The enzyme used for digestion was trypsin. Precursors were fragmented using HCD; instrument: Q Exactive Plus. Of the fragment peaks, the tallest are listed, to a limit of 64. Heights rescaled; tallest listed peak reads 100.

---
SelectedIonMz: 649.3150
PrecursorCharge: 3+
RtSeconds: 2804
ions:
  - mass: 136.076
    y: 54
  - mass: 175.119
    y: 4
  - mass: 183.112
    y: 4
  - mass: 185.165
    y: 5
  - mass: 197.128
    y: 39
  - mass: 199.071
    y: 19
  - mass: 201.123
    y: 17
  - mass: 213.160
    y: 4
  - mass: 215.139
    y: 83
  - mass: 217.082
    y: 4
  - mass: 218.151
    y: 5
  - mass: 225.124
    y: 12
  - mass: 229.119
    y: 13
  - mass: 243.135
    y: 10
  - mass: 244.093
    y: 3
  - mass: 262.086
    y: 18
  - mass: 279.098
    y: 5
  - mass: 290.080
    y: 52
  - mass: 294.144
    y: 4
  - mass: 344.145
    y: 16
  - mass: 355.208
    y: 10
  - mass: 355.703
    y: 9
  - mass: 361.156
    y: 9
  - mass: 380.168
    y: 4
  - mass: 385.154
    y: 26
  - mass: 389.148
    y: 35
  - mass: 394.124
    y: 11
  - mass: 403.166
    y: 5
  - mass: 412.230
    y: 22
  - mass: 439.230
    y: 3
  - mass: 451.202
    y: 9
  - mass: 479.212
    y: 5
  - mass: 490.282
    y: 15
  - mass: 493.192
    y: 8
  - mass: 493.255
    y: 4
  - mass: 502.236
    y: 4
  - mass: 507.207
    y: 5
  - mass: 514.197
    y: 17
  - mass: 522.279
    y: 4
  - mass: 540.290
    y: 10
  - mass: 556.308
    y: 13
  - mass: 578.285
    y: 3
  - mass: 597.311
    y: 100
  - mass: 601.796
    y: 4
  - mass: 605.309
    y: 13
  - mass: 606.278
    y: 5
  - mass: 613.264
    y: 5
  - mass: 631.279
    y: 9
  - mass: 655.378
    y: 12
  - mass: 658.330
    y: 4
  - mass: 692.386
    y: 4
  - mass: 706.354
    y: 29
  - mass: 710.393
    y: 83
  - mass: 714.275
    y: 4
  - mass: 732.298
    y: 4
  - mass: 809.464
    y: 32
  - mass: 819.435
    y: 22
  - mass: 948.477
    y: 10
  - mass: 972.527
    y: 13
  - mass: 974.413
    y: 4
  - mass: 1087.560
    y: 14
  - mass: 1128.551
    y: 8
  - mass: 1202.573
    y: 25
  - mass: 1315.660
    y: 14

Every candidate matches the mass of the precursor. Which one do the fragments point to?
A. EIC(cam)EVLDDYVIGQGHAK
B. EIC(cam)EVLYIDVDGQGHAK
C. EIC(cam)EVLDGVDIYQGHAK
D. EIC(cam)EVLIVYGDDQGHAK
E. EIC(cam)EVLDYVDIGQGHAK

A (EIC(cam)EVLDDYVIGQGHAK). Matched fragment ions of the b and y series: 18 for A, 12 for B, 12 for C, 11 for D and 15 for E.

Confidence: 99%
Peak annotations:
immonium Y: 136.076
int(VL-CO): 185.165
y2-NH3: 201.123
int(VL): 213.160
a2: 215.139
y2: 218.151
b2-H2O: 225.124
int(EV): 229.119
b2: 243.135
int(C(cam)E-CO): 262.086
int(DY): 279.098
int(C(cam)E): 290.080
int(LDD): 344.145
y3: 355.208
y7++: 355.703
int(GQGH): 380.168
b3-H2O: 385.154
int(C(cam)EV): 389.148
int(DDY): 394.124
b3: 403.166
y4: 412.230
int(DDYV): 493.192
int(IC(cam)EV): 502.236
int(LDDY): 507.207
b4-H2O: 514.197
y5: 540.290
y6: 597.311
y11++: 601.796
b5-H2O: 613.264
b5: 631.279
y12++: 658.330
y7: 710.393
y8: 809.464
y9: 972.527
b8: 974.413
y10: 1087.560
y11: 1202.573
y12: 1315.660
Likely also present: KNDVVVTDQELTDAIMR [z=3] - y1 175.119, y4 490.282, b5 556.308, y5 605.309, b6 655.378, y6 706.354, y7 819.435, y8 948.477, b10 1128.551